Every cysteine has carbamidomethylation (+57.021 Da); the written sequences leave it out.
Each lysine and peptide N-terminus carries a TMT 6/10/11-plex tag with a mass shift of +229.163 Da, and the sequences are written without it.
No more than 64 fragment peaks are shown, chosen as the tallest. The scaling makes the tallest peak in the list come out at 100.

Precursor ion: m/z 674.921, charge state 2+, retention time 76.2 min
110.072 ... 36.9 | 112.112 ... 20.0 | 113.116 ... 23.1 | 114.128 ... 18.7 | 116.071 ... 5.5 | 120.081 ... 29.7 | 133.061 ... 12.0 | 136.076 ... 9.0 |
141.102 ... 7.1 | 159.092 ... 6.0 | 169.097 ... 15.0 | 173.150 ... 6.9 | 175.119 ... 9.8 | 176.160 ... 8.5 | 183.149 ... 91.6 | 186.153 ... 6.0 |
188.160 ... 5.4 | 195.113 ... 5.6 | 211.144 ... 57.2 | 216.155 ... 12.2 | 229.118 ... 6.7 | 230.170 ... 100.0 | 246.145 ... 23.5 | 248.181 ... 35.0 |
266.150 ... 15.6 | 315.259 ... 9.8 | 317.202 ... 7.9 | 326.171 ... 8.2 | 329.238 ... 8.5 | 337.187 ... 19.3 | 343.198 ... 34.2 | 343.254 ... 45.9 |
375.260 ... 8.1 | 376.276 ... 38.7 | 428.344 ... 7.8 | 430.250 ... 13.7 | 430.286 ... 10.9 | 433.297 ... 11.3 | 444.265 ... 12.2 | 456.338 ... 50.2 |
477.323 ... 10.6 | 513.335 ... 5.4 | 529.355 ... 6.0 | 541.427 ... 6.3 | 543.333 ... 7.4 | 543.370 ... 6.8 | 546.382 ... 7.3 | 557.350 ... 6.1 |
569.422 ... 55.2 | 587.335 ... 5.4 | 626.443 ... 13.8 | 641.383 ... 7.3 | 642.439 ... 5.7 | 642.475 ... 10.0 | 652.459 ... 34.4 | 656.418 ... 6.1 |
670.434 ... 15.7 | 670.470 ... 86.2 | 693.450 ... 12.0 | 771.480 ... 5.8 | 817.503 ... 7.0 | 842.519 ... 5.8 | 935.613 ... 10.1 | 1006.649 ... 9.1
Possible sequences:
  LILTPPAAPLN	90%
Modifications: only the fixed ones; Intensity explained: 45%; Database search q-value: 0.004; From protein: Hormone-sensitive lipase (Lipe, P54310); Protein positions: 749-759; Taxon: Mus musculus
Peak identities: 133.061 [y1], 229.118 [y2-NH3], 230.170 [intact tag], 246.145 [y2], 266.150 [int. PPA], 315.259 [a1], 326.171 [y3-NH3], 337.187 [int. PPAA], 343.198 [y3], 343.254 [b1], 428.344 [a2], 456.338 [b2], 541.427 [a3], 569.422 [b3], 642.475 [a4], 652.459 [b4-H2O], 670.470 [b4], 935.613 [b7], 1006.649 [b8]

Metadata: The biological source of the sample is Mus musculus. Experimental condition: strain: C57BL/6J; material: heart left ventricle. Protease: trypsin. The mass spectrometer used was Q Exactive, with HCD as the fragmentation method.